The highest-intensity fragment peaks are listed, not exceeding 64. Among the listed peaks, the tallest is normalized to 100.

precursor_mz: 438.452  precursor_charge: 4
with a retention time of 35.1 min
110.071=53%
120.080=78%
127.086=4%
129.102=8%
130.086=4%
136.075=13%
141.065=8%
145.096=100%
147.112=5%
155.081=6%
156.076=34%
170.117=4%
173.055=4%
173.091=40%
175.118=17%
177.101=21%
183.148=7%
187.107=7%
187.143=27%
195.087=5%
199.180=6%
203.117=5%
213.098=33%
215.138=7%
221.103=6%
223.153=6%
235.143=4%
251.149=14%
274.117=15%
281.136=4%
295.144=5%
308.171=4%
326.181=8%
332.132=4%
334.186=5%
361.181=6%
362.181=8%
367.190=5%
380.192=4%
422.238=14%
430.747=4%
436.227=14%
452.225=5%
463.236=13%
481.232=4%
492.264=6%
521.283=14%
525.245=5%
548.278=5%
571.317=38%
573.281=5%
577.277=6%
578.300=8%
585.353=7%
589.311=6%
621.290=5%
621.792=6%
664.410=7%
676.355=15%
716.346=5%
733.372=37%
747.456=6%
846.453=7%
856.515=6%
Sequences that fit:
1) TADGFEM[Oxidation]HIGVNHLGH - very high, 99%
Theoretical neutral mass: 1749.7893 Da
Intensity explained: 58%
Bonds covered: 10 of 15
Protein's organism: Homo sapiens
Residues the ladder does not order: T1-A2, D3-M7
Peak annotations: 110.071 (immonium H), 120.080 (immonium F), 145.096 (a2), 155.081 (b2-H2O), 156.076 (y1), 173.055 (internal DG), 173.091 (b2), 195.087 (y2-H2O), 213.098 (y2), 223.153 (internal HI-CO), 251.149 (internal HI), 308.171 (y3-H2O), 326.181 (y3), 367.190 (y7++), 463.236 (y4), 492.264 (y9++), 577.277 (y5), 621.290 (y11-H2O++), 621.792 (y11-NH3++), 676.355 (y6), 716.346 (y7-NH3), 733.372 (y7), 846.453 (y8)

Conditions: The biological source of the sample is Homo sapiens. Fragmentation: HCD.